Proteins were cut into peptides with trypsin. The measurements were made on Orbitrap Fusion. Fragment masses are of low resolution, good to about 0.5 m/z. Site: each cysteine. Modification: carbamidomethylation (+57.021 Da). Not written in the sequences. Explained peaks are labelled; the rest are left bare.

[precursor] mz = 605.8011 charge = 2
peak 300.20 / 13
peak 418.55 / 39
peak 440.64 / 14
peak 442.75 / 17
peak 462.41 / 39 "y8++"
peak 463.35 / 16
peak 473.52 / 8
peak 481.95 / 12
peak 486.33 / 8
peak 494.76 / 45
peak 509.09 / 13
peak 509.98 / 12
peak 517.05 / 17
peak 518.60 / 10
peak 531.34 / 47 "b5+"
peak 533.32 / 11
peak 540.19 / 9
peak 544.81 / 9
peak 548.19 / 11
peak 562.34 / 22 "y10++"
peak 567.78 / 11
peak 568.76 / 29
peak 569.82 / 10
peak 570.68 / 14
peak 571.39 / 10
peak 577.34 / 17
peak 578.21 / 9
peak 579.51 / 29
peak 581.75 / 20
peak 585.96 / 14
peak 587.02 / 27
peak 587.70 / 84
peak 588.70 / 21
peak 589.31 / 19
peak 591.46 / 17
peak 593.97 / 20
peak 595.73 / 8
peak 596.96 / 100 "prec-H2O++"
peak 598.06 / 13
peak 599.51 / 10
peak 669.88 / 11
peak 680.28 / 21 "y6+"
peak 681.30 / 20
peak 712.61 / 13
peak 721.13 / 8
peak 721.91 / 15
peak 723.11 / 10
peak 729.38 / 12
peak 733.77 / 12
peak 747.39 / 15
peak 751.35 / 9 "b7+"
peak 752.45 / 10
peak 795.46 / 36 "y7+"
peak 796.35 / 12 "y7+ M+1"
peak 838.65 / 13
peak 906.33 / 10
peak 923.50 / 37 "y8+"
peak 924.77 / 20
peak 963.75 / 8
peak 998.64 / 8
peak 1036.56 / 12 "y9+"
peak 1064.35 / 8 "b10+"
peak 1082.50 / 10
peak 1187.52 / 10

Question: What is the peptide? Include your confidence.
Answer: SSIKDYGSPEK (near certain, 99%)

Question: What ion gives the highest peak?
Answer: The peak at m/z 596.96 belongs to prec-H2O++, i.e. the whole peptide after loss of water.

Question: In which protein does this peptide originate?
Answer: 23 kDa subunit of oxygen evolving system of photosystem II (KP509_27G052700, A0A8T2RIV1), residues 213 to 223 (other genes whose proteins hold it: 1).

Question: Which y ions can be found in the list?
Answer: y6, y7, y8, y9 and y10.

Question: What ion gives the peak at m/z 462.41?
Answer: m/z 462.41 represents y8++, namely the last 8 residues (KDYGSPEK), charge 2+.